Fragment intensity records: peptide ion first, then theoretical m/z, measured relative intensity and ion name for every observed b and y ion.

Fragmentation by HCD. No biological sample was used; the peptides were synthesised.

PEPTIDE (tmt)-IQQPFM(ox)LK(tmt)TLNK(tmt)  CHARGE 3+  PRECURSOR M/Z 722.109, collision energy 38
343.254 ... 82% <b1>
376.276 ... 34% <y1>
471.313 ... 70% <b2>
490.319 ... 36% <y2>
531.358 ... 26% <y5++>
587.900 ... 23% <y6++>
599.371 ... 100% <b3>
603.403 ... 36% <y3>
661.418 ... 5% <y7++>
696.424 ... 5% <b4>
704.450 ... 53% <y4>
730.939 ... 9% <b8++>
734.952 ... 3% <y8++>
781.462 ... 3% <b9++>
783.478 ... 29% <y9++>
838.005 ... 3% <b10++>
843.493 ... 10% <b5>
847.507 ... 6% <y10++>
895.026 ... 5% <b11++>
911.537 ... 6% <y11++>
990.528 ... 3% <b6>
1061.708 ... 8% <y5>

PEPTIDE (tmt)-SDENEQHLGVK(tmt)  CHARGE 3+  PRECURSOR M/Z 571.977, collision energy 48
317.202 ... 15% <b1>
376.276 ... 74% <y1>
432.229 ... 75% <b2>
475.344 ... 18% <y2>
532.366 ... 100% <y3>
535.241 ... 2% <b7++>
561.272 ... 58% <b3>
645.450 ... 44% <y4>
675.315 ... 77% <b4>
782.509 ... 4% <y5>
804.357 ... 62% <b5>
932.416 ... 32% <b6>

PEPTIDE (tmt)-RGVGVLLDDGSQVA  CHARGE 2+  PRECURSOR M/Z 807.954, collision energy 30
189.123 ... 6% <y2>
317.182 ... 1% <y3>
386.271 ... 3% <b1>
462.813 ... 6% <b7++>
520.327 ... 49% <b8++>
542.361 ... 3% <b3>
576.262 ... 1% <y6>
577.840 ... 80% <b9++>
599.383 ... 1% <b4>
606.351 ... 8% <b10++>
649.867 ... 15% <b11++>
698.451 ... 5% <b5>
713.896 ... 100% <b12++>
763.430 ... 38% <b13++>
811.535 ... 5% <b6>
924.619 ... 4% <b7>
1039.646 ... 6% <b8>
1154.673 ... 5% <b9>
1211.695 ... 2% <b10>
1298.727 ... 6% <b11>
1426.785 ... 5% <b12>

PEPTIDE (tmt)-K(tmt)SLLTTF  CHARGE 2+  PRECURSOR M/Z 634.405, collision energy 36
166.086 ... 12% <y1>
267.134 ... 15% <y2>
450.818 ... 100% <b4++>
501.342 ... 84% <b5++>
551.865 ... 42% <b6++>
587.428 ... 11% <b1>
674.460 ... 13% <b2>
787.544 ... 24% <b3>
900.628 ... 25% <b4>
1001.676 ... 12% <b5>
1102.724 ... 3% <b6>

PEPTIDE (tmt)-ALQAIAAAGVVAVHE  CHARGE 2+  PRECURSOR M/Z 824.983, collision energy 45
148.060 ... 1% <y1>
285.119 ... 58% <y2>
301.207 ... 35% <b1>
384.188 ... 3% <y3>
414.291 ... 27% <b2>
542.350 ... 57% <b3>
613.387 ... 100% <b4>
726.471 ... 50% <b5>
797.508 ... 41% <b6>
868.545 ... 22% <b7>
939.582 ... 11% <b8>
996.604 ... 23% <b9>
1095.672 ... 5% <b10>

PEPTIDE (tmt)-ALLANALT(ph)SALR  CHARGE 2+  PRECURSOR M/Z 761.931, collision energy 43
175.119 ... 69% <y1>
288.203 ... 8% <y2>
301.207 ... 100% <b1>
359.240 ... 8% <y3>
414.291 ... 81% <b2>
446.272 ... 24% <y4>
527.375 ... 52% <b3>
598.413 ... 33% <b4>
712.456 ... 44% <b5>
783.493 ... 27% <b6>
896.577 ... 5% <b7>

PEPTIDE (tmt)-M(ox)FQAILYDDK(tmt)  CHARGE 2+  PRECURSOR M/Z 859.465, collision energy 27
376.276 ... 100% <y1>
377.206 ... 21% <b1>
491.303 ... 64% <y2>
524.274 ... 8% <b2>
606.330 ... 15% <y3>
652.333 ... 12% <b3>
723.370 ... 15% <b4>
769.393 ... 28% <y4>
836.454 ... 20% <b5>
882.477 ... 37% <y5>
949.538 ... 11% <b6>
995.561 ... 16% <y6>
1066.598 ... 15% <y7>
1112.601 ... 5% <b7>
1194.657 ... 7% <y8>
1227.628 ... 14% <b8>
1341.725 ... 13% <y9>
1342.655 ... 13% <b9>

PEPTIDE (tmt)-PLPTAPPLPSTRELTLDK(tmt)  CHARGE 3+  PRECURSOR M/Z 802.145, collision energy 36
376.276 ... 50% <y1>
440.307 ... 61% <b2>
491.303 ... 6% <y2>
638.407 ... 11% <b4>
694.901 ... 11% <y10++>
705.434 ... 11% <y4>
709.445 ... 39% <b5>
818.518 ... 6% <y5>
848.496 ... 44% <y13++>
884.014 ... 11% <y14++>
934.538 ... 6% <y15++>
947.561 ... 6% <y6>
983.065 ... 100% <y16++>
1015.080 ... 22% <b17++>
1016.634 ... 11% <b8>
1039.607 ... 6% <y17++>
1695.984 ... 6% <y13>

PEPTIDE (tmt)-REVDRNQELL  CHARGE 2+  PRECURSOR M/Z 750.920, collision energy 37
132.102 ... 4% <y1>
245.186 ... 7% <y2>
386.271 ... 20% <b1>
443.259 ... 15% <b5++>
500.280 ... 19% <b6++>
515.314 ... 9% <b2>
564.310 ... 9% <b7++>
614.382 ... 7% <b3>
628.831 ... 80% <b8++>
685.373 ... 32% <b9++>
729.409 ... 100% <b4>
772.431 ... 88% <y6>
986.527 ... 10% <y8>
1115.569 ... 24% <y9>

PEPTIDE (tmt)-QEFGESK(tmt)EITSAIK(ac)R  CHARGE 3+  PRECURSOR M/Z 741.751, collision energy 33
120.081 ... 4% <Imm-F>
175.119 ... 100% <y1>
345.224 ... 7% <y2>
358.229 ... 50% <b1>
359.216 ... 6% <y6++>
458.309 ... 9% <y3>
487.271 ... 45% <b2>
529.346 ... 8% <y4>
616.378 ... 19% <y5>
632.851 ... 30% <b7++>
634.340 ... 13% <b3>
658.909 ... 15% <y9++>
691.361 ... 5% <b4>
697.372 ... 84% <b8++>
702.425 ... 76% <y10++>
717.425 ... 37% <y6>
753.914 ... 43% <b9++>
766.946 ... 8% <y11++>
795.457 ... 33% <y12++>
804.438 ... 15% <b10++>
820.404 ... 27% <b5>
830.509 ... 26% <y7>
847.954 ... 27% <b11++>
868.991 ... 39% <y13++>
883.472 ... 48% <b12++>
933.512 ... 47% <y14++>
940.014 ... 34% <b13++>
959.552 ... 14% <y8>
1025.067 ... 55% <b14++>

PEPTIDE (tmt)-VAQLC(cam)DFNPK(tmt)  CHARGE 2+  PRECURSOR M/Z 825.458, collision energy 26
329.239 ... 51% <b1>
376.276 ... 12% <y1>
400.276 ... 29% <b2>
473.328 ... 100% <y2>
528.334 ... 36% <b3>
587.371 ... 18% <y3>
641.418 ... 26% <b4>
734.440 ... 64% <y4>
801.449 ... 11% <b5>
849.467 ... 10% <y5>
916.476 ... 66% <b6>
1009.497 ... 31% <y6>
1063.544 ... 18% <b7>
1122.582 ... 23% <y7>
1177.587 ... 64% <b8>
1250.640 ... 16% <y8>
1274.640 ... 3% <b9>
1321.677 ... 44% <y9>

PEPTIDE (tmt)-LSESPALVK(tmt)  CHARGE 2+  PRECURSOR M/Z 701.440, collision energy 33
343.254 ... 77% <b1>
376.276 ... 100% <y1>
430.286 ... 30% <b2>
475.344 ... 48% <y2>
559.329 ... 74% <b3>
588.428 ... 22% <y3>
646.361 ... 88% <b4>
659.465 ... 8% <y4>
756.518 ... 100% <y5>
814.451 ... 29% <b6>
843.550 ... 53% <y6>
927.535 ... 41% <b7>
972.593 ... 14% <y7>
1026.603 ... 34% <b8>
1059.625 ... 49% <y8>